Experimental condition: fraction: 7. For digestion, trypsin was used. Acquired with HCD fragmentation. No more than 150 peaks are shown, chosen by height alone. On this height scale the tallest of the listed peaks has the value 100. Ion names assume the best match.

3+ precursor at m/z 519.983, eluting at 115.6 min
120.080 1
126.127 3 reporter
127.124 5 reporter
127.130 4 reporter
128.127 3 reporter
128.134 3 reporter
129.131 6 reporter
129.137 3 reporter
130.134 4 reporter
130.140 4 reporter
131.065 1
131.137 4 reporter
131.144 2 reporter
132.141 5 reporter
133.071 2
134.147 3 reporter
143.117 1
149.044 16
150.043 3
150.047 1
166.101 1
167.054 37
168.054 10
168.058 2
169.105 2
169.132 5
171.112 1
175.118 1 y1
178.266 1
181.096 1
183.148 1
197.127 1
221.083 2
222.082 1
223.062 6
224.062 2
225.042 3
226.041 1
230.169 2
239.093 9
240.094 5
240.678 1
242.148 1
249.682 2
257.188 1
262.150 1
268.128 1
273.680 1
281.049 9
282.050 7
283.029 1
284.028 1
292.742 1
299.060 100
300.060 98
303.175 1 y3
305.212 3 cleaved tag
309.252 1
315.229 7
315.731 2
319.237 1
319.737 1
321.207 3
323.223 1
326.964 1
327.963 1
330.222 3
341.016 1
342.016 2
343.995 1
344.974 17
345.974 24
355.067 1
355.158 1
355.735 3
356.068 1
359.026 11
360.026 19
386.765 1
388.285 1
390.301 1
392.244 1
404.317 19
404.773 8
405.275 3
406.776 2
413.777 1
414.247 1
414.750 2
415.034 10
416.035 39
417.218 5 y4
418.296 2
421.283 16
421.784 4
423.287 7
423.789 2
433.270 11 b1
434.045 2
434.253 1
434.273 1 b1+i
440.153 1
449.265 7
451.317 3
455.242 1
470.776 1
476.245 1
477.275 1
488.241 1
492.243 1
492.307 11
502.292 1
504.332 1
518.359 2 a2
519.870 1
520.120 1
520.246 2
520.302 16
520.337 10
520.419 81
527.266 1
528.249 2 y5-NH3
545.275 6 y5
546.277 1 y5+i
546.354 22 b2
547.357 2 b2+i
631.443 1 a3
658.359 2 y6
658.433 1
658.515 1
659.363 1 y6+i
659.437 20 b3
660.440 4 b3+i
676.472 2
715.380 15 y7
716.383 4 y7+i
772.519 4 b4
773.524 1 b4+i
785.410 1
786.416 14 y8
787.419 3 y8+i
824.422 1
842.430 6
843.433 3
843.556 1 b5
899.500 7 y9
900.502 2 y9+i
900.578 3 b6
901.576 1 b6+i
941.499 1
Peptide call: [+304.2071]-QLLLAGLQNAGR
Confidence: very high, 99%
Molecular formula: C62[13C]7H121N19[15N]2O19 | Theoretical neutral mass: 1556.9323 Da | Matched intensity: 21% | Bond coverage: 10 of 11 | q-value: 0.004 | Order taken from the database: A10-G11